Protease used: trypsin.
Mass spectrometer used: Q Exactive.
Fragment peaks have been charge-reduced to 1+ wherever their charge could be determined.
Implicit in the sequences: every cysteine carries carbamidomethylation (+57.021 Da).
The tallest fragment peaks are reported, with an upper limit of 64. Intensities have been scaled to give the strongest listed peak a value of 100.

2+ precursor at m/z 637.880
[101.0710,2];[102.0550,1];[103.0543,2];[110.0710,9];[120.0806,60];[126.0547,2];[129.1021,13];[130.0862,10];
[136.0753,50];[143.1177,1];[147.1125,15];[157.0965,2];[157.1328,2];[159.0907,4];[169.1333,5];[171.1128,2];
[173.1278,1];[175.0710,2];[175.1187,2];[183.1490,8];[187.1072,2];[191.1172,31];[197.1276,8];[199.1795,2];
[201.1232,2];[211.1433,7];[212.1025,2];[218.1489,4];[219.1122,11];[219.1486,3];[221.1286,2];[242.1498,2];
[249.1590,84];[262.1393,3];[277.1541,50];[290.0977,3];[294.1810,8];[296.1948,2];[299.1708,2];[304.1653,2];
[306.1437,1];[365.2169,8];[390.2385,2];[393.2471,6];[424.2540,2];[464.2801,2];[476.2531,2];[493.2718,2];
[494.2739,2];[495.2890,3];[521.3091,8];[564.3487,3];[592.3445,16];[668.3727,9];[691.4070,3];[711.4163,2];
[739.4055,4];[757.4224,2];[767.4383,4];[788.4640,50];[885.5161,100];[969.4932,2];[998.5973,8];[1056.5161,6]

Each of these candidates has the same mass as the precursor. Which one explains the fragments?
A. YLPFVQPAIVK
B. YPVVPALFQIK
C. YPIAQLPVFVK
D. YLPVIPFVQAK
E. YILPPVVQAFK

YILPPVVQAFK, listed as E. Matches (b and y ions) = 3 for A, 1 for B, 2 for C, 5 for D and 11 for E.

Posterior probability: 99%
Annotation:
- 101.0710: Q immonium
- 120.0806: F immonium
- 129.1021: y1-H2O
- 130.0862: y1-NH3
- 136.0753: Y immonium
- 147.1125: y1
- 169.1333: int PV-CO
- 183.1490: int LP-CO
- 191.1172: int AF-CO
- 197.1276: int PV
- 211.1433: int LP
- 219.1122: int AF
- 249.1590: a2
- 277.1541: b2
- 294.1810: y2
- 296.1948: int PVV
- 299.1708: int VQA
- 365.2169: y3
- 390.2385: b3
- 393.2471: int PPVV
- 424.2540: int PVVQ
- 476.2531: y4-NH3
- 493.2718: y4
- 495.2890: int PVVQA
- 521.3091: int PPVVQ
- 592.3445: y5
- 691.4070: y6
- 788.4640: y7
- 885.5161: y8
- 998.5973: y9